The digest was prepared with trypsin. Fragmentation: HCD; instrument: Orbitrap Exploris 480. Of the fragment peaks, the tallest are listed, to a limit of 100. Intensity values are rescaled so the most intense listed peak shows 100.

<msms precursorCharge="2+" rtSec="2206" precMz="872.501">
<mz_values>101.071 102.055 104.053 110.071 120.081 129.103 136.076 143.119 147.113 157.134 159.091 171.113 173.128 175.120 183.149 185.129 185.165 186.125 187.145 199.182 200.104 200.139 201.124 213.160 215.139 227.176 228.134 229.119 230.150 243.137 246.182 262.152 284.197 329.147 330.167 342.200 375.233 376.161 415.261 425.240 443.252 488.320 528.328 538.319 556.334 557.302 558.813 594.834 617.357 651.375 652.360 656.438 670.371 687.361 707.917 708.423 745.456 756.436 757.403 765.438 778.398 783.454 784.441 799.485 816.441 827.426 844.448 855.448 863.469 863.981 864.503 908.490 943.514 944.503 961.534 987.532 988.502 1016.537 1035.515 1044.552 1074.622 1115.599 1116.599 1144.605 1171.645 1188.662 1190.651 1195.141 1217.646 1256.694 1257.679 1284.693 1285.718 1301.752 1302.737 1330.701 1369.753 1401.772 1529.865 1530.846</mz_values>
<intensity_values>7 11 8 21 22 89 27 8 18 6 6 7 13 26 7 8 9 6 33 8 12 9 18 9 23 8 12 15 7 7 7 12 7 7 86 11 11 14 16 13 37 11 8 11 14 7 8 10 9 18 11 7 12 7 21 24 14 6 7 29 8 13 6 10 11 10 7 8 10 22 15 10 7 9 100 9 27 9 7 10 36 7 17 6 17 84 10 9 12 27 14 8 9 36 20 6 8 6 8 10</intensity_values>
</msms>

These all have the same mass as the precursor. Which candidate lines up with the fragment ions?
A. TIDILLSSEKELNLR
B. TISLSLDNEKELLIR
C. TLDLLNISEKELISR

Choice C (TLDLLNISEKELISR). b and y ion matches: 13 for A, 6 for B and 23 for C.

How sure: 99%
Labelled peaks: 175.120 [y1 +R], 262.152 [y2 +S], 375.233 [y3 +I], 488.320 [y4 +L], 617.357 [y5 +E], 745.456 [y6 +K], 961.534 [y8 +SE], 1074.622 [y9 +I], 1188.662 [y10 +N], 594.834 [y10++], 1301.752 [y11 +L], 651.375 [y11++], 707.917 [y12++ +L], 1529.865 [y13 +D], 765.438 [y13++], 215.139 [b2 +TL], 330.167 [b3 +D], 443.252 [b4 +L], 556.334 [b5 +L], 670.371 [b6 +N], 783.454 [b7 +I], 1256.694 [b11], 1369.753 [b12 +L], 943.514 [y8-H2O], 944.503 [y8-NH3], 1171.645 [y10-NH3], 1284.693 [y11-NH3], 756.436 [y13-H2O++], 425.240 [b4-H2O], 538.319 [b5-H2O], 652.360 [b6-H2O], 187.145 [a2], 863.981 [parent-NH3++], 173.128 [internal-IS-CO], 199.182 [internal-LL-CO], 200.139 [internal-LN-CO], 201.124 [internal-IS], 227.176 [internal-LL], 228.134 [internal-LN], 229.119 [internal-LD], 243.137 [internal-EL], 342.200 [internal-LDL], 102.055 [imm(E)], 708.423 [y12++ M+1]
Looks chimeric with: KVGPFLTSADVVAITKGDIISQAER, 3+, precursor 872.50. Ions: 988.502 [y9], 1016.537 [b10], 1116.599 [y10], 1217.646 [y11], 1285.718 [b13], 1401.772 [y13]